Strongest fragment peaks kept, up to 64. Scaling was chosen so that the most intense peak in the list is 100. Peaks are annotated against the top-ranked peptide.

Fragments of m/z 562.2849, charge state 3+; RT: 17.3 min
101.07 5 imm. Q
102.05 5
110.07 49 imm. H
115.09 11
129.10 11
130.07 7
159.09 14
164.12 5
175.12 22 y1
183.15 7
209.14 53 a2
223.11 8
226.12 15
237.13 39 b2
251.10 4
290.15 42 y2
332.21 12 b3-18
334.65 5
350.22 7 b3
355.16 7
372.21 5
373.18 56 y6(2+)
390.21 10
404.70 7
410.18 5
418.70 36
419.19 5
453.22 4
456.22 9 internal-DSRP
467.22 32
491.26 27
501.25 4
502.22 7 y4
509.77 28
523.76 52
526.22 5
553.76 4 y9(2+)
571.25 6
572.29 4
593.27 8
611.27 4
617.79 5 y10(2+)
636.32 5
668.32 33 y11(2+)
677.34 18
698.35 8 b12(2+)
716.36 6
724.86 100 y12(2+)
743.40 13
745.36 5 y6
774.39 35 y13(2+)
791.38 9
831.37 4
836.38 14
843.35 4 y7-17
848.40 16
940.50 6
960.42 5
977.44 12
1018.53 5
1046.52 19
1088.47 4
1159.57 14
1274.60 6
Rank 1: HVITQFVDSRPDDR
Confidence: 99%
Competing matches: none found
PTMs: none
Calculated mass: 1683.8329 Da
Precursor error: -0.0 ppm
Share of listed intensity explained: 50%
Bond coverage: 9 of 13
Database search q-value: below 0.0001
Source protein: von Willebrand factor type A (Amuc_1778, B2UMP0)
Protein positions: 122-135
Organism: Akkermansia muciniphila

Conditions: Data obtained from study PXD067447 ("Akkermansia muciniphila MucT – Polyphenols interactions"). The specimen is from Akkermansia muciniphila ATCC BAA-835. Conditions of this sample: strain: MucT (ATCC BAA-835); material: cells; medium: basal medium; treatment: vehicle control; time: 21 h. Proteins were proteolysed with trypsin. Instrument and fragmentation method: Orbitrap Exploris 480, HCD.